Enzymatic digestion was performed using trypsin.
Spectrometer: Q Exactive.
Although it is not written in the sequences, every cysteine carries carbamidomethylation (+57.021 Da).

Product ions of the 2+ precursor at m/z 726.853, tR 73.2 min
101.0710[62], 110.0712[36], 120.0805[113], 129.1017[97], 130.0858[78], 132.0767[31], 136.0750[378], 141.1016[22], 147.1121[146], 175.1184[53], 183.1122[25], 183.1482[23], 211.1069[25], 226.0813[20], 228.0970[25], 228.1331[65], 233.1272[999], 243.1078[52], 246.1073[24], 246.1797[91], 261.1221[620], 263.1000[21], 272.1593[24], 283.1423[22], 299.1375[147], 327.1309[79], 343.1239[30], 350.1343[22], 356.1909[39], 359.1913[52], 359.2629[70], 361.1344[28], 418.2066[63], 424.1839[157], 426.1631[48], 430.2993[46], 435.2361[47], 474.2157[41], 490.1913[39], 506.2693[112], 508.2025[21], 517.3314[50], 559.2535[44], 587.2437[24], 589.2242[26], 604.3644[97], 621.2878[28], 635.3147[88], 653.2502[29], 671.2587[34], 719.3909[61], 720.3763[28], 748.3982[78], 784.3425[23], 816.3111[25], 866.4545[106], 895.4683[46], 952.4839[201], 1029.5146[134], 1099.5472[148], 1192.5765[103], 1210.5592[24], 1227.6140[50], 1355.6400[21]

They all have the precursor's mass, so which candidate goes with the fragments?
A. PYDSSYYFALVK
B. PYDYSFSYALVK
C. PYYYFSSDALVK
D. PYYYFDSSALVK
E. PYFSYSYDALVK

Answer D: PYYYFDSSALVK.

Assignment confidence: 99%
Marked peaks: 120.0805 = F immonium, 129.1017 = y1-H2O+, 130.0858 = y1-NH3+, 136.0750 = Y immonium, 147.1121 = y1+, 228.0970 = internal SSA-H2O, 233.1272 = a2+, 243.1078 = b2-H2O+, 246.1073 = internal SSA, 246.1797 = y2+, 261.1221 = b2+, 263.1000 = internal FD, 272.1593 = internal SAL, 299.1375 = internal YY-CO, 327.1309 = internal YY, 350.1343 = internal FDS, 359.1913 = internal SSAL, 359.2629 = y3+, 361.1344 = internal DSSA, 424.1839 = b3+, 426.1631 = internal YFD, 430.2993 = y4+, 490.1913 = internal YYY, 517.3314 = y5+, 559.2535 = a4+, 587.2437 = b4+, 589.2242 = internal YYFD, 604.3644 = y6+, 719.3909 = y7+, 866.4545 = y8+, 1029.5146 = y9+, 1192.5765 = y10+, 1355.6400 = y11+